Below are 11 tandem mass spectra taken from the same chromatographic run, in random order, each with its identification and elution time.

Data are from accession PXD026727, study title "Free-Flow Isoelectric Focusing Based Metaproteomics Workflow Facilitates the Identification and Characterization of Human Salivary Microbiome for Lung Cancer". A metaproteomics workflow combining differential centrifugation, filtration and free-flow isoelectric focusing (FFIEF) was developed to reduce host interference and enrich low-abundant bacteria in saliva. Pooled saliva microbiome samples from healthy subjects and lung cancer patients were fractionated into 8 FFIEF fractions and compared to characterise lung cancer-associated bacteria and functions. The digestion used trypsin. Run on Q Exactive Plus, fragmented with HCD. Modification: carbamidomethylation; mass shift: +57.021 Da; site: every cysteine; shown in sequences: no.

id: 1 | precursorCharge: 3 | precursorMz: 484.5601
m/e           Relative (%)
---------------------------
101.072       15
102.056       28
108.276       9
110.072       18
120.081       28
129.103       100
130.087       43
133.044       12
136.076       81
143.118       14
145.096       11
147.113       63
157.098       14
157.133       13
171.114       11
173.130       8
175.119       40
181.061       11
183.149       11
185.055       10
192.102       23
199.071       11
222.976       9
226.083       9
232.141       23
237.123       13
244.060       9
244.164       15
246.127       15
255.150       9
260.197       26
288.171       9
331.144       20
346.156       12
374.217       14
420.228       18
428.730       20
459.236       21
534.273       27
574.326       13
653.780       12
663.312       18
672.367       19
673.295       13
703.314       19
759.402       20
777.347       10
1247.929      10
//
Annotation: 147.113 is y1 +K, 260.197 is y2 +L, 420.228 is y3 +C, 534.273 is y4 +N, 663.312 is y5 +E, 777.347 is y6 +N, 346.156 is b3 +KCG, 459.236 is b4 +L, 129.103 is y1-H2O, 130.087 is y1-NH3, 653.780 is y11-NH3++, 331.144 is int. CGL, 102.056 is imm E, 133.044 is imm C(cam)
Best match: KCGLTDNENCLK 0.99
tR = 8.6 min

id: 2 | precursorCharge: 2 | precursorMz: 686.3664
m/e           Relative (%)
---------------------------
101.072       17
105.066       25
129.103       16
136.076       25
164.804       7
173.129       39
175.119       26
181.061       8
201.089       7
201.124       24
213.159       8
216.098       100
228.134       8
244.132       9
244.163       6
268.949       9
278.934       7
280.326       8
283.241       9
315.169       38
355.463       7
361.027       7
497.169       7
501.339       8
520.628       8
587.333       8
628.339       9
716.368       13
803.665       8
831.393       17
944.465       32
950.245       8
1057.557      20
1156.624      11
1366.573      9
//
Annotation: 175.119 is y1 +R, 587.333 is y6, 716.368 is y7 +E, 831.393 is y8 +D, 944.465 is y9 +L, 1057.557 is y10 +L, 1156.624 is y11 +V, 216.098 is b2 +SQ, 315.169 is b3 +V, 213.159 is int. VL, 228.134 is int. QV, 101.072 is imm Q
Best match: SQVLLDEVQAGGR 0.99
tR = 42.7 min

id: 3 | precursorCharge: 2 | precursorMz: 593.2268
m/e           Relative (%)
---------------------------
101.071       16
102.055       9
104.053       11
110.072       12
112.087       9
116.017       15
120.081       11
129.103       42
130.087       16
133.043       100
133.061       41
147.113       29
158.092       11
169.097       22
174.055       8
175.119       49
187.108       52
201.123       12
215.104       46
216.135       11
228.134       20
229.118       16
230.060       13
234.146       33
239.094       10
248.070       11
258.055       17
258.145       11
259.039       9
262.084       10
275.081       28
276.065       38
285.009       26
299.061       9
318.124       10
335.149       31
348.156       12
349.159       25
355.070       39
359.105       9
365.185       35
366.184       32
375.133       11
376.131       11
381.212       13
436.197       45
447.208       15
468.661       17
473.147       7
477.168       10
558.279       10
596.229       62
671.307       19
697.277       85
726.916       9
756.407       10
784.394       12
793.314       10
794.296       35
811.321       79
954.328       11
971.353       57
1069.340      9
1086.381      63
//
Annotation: 175.119 is y1 +R, 335.149 is y2 +C, 436.197 is y3 +T, 596.229 is y4 +C, 697.277 is y5 +T, 811.321 is y6 +N, 971.353 is y7 +C, 1086.381 is y8 +D, 215.104 is b2 +VD, 375.133 is b3 +C, 158.092 is y1-NH3, 318.124 is y2-NH3, 793.314 is y6-H2O, 794.296 is y6-NH3, 954.328 is y7-NH3, 477.168 is y7-H2O++, 1069.340 is y8-NH3, 187.108 is a2, 248.070 is int. DC-CO, 262.084 is int. TC, 275.081 is int. CN, 276.065 is int. DC, 376.131 is int. CNT, 112.087 is imm R-NH3, 133.043 is imm C(cam)
Best match: VDCNTCTCR 0.99
tR = 6.0 min

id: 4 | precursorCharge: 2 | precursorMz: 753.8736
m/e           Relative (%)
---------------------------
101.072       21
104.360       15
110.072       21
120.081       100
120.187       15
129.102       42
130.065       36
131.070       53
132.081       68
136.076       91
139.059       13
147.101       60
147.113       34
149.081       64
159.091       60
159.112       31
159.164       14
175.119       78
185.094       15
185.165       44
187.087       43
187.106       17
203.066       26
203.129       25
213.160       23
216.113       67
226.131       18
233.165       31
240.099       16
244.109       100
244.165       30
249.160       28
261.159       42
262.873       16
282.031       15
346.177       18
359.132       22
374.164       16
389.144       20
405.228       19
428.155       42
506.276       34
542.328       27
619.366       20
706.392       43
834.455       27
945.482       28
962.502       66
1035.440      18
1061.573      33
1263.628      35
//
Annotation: 175.119 is y1 +R, 405.228 is y3 +MV, 506.276 is y4 +T, 619.366 is y5 +I, 706.392 is y6 +S, 834.455 is y7 +Q, 962.502 is y8 +Q, 1061.573 is y9 +V, 1263.628 is y11 +DS, 244.109 is b2 +GW, 359.132 is b3 +D, 945.482 is y8-NH3, 428.155 is b4-H2O, 216.113 is a2, 346.177 is int. ITM, 389.144 is int. WDS, 101.072 is imm Q, 159.091 is imm W
Best match: GWDSVQQSITMVR 0.99
tR = 78.9 min

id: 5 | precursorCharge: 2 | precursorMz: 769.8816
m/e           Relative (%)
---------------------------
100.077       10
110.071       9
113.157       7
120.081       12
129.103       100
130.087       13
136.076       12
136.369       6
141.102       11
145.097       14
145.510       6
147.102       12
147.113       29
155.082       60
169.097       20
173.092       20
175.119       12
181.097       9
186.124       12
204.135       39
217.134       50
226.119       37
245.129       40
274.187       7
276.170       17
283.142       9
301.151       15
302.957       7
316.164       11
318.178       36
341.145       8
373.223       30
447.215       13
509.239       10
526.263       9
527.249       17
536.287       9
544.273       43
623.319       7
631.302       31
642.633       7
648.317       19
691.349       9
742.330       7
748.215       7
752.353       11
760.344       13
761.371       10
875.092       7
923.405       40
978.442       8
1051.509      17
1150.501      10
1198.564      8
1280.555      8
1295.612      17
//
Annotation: 147.113 is y1 +K, 204.135 is y2 +G, 318.178 is y3 +N, 447.215 is y4 +E, 544.273 is y5 +P, 631.302 is y6 +S, 760.344 is y7 +E, 923.405 is y8 +Y, 1051.509 is y9 +K, 526.263 is y9++, 1198.564 is y10 +F, 1295.612 is y11 +P, 648.317 is y11++, 173.092 is b2 +AT, 129.103 is y1-H2O, 130.087 is y1-NH3, 186.124 is y2-H2O, 301.151 is y3-NH3, 527.249 is y5-NH3, 742.330 is y7-H2O, 155.082 is b2-H2O, 226.119 is b3-H2O, 978.442 is b9-NH3, 145.097 is a2, 761.371 is precursor-NH3++, 141.102 is int. AP-CO, 169.097 is int. AP, 217.134 is int. PF-CO, 245.129 is int. PF, 276.170 is int. FK, 316.164 is int. APF, 341.145 is int. PEN, 373.223 is int. PFK, 536.287 is int. PFKY, 752.353 is int. PFKYES, 120.081 is imm F, 136.076 is imm Y
Best match: ATAPFKYESPENGK 0.99
tR = 12.8 min

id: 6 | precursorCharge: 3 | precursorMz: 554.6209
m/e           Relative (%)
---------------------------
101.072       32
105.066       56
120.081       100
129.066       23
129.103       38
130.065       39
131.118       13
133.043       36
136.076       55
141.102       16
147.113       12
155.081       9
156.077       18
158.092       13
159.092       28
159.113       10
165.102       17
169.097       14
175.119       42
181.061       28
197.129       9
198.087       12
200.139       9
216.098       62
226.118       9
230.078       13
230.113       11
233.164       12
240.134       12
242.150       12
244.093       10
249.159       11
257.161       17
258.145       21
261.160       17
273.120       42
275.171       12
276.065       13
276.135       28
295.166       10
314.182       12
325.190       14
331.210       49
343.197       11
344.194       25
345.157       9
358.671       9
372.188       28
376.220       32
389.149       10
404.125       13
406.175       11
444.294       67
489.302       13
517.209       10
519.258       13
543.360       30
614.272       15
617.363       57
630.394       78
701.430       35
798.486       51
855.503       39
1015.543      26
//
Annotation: 175.119 is y1 +R, 331.210 is y3 +GV, 444.294 is y4 +I, 543.360 is y5 +V, 630.394 is y6 +S, 701.430 is y7 +A, 798.486 is y8 +P, 855.503 is y9 +G, 1015.543 is y10 +C, 216.098 is b2 +SQ, 273.120 is b3 +G, 372.188 is b4 +V, 519.258 is b5 +F, 158.092 is y1-NH3, 257.161 is y2-NH3, 314.182 is y3-NH3, 198.087 is b2-H2O, 344.194 is a4, 141.102 is int. PA-CO, 155.081 is int. GP, 169.097 is int. PA, 226.118 is int. GPA, 240.134 is int. ASV-H2O, 258.145 is int. ASV, 276.135 is int. FQ, 101.072 is imm Q, 120.081 is imm F, 133.043 is imm C(cam)
Best match: SQGVFQCGPASVIGVR 0.99
tR = 83.3 min

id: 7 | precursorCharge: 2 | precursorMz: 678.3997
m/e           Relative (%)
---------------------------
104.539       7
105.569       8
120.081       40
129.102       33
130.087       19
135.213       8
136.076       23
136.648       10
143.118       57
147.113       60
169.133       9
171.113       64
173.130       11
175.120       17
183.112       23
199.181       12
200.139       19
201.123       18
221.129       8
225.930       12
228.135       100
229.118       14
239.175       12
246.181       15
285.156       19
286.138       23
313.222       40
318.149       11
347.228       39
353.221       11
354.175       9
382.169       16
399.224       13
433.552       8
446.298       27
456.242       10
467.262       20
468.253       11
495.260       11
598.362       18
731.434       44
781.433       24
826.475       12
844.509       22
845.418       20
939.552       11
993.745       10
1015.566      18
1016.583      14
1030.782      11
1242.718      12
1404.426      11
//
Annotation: 147.113 is y1 +K, 246.181 is y2 +V, 347.228 is y3 +T, 446.298 is y4 +V, 731.434 is y7 +GDI, 844.509 is y8 +L, 1015.566 is y10 +GN, 1242.718 is y13 +GGL, 171.113 is b2 +IG, 228.135 is b3 +G, 129.102 is y1-H2O, 130.087 is y1-NH3, 495.260 is b6-NH3, 143.118 is a2, 200.139 is a3, 173.130 is int. VT-CO, 183.112 is int. VT-H2O, 201.123 is int. VT, 229.118 is int. DI, 285.156 is int. LGN, 286.138 is int. LGD, 399.224 is int. LGDI, 1016.583 is y10 iso1
Best match: IGGLGNLGDIVTVK 0.99
tR = 105.7 min

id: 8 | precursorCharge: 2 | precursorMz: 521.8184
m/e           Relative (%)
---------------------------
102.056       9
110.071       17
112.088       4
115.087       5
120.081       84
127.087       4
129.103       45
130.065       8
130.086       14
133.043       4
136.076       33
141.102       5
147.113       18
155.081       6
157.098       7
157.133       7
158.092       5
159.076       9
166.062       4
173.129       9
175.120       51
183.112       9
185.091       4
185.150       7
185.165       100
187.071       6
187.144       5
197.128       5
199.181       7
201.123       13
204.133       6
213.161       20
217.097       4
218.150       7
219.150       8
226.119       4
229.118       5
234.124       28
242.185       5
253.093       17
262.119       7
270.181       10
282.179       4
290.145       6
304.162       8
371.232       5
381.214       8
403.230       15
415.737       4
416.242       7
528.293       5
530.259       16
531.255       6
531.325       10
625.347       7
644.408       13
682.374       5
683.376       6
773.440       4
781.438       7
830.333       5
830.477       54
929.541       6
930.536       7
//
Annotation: 175.120 is y1 +R, 290.145 is y2 +D, 403.230 is y3 +L, 531.325 is y4 +K, 644.408 is y5 +L, 773.440 is y6 +E, 830.477 is y7 +G, 415.737 is y7++, 929.541 is y8 +V, 213.161 is b2 +LV, 270.181 is b3 +G, 158.092 is y1-NH3, 381.214 is b4-H2O, 185.165 is a2, 242.185 is a3, 371.232 is int. ELK, 102.056 is imm E, 112.088 is imm R-NH3, 930.536 is y8 iso1
Best match: LVGELKLDR 0.99
tR = 23.8 min

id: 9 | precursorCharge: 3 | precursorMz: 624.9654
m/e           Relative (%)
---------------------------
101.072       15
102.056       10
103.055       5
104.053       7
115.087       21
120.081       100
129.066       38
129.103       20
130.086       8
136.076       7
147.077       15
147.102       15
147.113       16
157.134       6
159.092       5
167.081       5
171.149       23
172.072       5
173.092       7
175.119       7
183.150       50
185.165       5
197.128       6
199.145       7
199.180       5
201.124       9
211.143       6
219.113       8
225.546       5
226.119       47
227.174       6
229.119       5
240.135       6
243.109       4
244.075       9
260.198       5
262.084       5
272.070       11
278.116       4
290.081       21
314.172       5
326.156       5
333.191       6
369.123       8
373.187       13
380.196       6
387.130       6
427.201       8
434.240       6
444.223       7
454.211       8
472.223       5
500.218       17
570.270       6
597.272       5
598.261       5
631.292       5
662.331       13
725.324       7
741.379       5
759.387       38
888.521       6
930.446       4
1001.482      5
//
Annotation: 147.113 is y1 +K, 333.191 is y2 +W, 434.240 is y3 +T, 662.331 is y5 +PM, 759.387 is y6 +P, 380.196 is y6++, 930.446 is y8 +GN, 1001.482 is y9 +A, 290.081 is b2 +EC, 387.130 is b3 +P, 500.218 is b4 +I, 597.272 is b5 +P, 725.324 is b6 +Q, 129.103 is y1-H2O, 130.086 is y1-NH3, 741.379 is y6-H2O, 272.070 is b2-H2O, 369.123 is b3-H2O, 102.056 is a1, 262.084 is a2, 472.223 is a4, 129.066 is int. AG, 172.072 is int. GN, 183.150 is int. PI-CO, 211.143 is int. PI, 219.113 is int. FA, 226.119 is int. PQ, 243.109 is int. AGN, 326.156 is int. PPM, 373.187 is int. PQF, 427.201 is int. PPMT, 444.223 is int. PQFA, 101.072 is imm Q, 104.053 is imm M, 120.081 is imm F, 159.092 is imm W
Best match: ECPIPQFAGNPPMTWK 0.99
tR = 104.9 min

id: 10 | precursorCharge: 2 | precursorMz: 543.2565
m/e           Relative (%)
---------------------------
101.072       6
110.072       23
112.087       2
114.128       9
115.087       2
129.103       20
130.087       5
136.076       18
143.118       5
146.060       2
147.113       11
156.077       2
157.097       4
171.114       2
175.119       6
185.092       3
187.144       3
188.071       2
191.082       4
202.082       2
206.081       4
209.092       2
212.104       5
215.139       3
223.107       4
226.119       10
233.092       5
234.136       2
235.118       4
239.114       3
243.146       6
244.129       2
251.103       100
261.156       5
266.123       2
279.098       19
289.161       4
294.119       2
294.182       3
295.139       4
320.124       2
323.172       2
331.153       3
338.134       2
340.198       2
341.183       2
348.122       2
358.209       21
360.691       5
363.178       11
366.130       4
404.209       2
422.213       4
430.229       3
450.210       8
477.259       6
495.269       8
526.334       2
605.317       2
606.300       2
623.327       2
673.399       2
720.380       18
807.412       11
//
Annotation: 147.113 is y1 +K, 261.156 is y2 +N, 358.209 is y3 +P, 495.269 is y4 +H, 623.327 is y5 +Q, 720.380 is y6 +P, 360.691 is y6++, 807.412 is y7 +S, 404.209 is y7++, 279.098 is b2 +DY, 366.130 is b3 +S, 129.103 is y1-H2O, 130.087 is y1-NH3, 243.146 is y2-H2O, 244.129 is y2-NH3, 340.198 is y3-H2O, 341.183 is y3-NH3, 477.259 is y4-H2O, 606.300 is y5-NH3, 348.122 is b3-H2O, 251.103 is a2, 338.134 is a3, 157.097 is int. SP-CO, 185.092 is int. SP, 212.104 is int. PN, 226.119 is int. PQ, 235.118 is int. HP, 266.123 is int. QH, 363.178 is int. PQH, 450.210 is int. SPQH, 101.072 is imm Q, 110.072 is imm H, 136.076 is imm Y
Best match: DYSPQHPNK 0.99
tR = 7.1 min

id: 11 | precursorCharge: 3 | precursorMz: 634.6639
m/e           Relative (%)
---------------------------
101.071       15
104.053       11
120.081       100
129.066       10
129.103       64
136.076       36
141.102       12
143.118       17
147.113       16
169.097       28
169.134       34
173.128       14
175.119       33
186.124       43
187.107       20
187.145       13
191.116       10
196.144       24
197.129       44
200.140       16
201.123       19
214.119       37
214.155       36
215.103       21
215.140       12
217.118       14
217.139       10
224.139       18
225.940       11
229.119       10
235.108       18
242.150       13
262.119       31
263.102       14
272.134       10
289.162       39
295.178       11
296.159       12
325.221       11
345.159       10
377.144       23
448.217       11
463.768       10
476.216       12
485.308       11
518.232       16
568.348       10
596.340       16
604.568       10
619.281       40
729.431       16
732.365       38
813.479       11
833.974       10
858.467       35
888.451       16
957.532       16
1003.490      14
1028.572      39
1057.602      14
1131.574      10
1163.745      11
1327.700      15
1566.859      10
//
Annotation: 175.119 is y1 +R, 289.162 is y2 +N, 518.232 is y4 +ND, 619.281 is y5 +T, 732.365 is y6 +I, 888.451 is y8 +GV, 1003.490 is y9 +D, 1131.574 is y10 +K, 1327.700 is y12 +PV, 215.103 is b2 +VD, 476.216 is b4 +FN, 272.134 is y2-NH3, 187.107 is a2, 448.217 is a4, 325.221 is int. PVK, 377.144 is int. DFN, 596.340 is int. PVKDGV, 120.081 is imm F
Best match: VDFNVPVKDGVITNDNR 0.99
tR = 67.5 min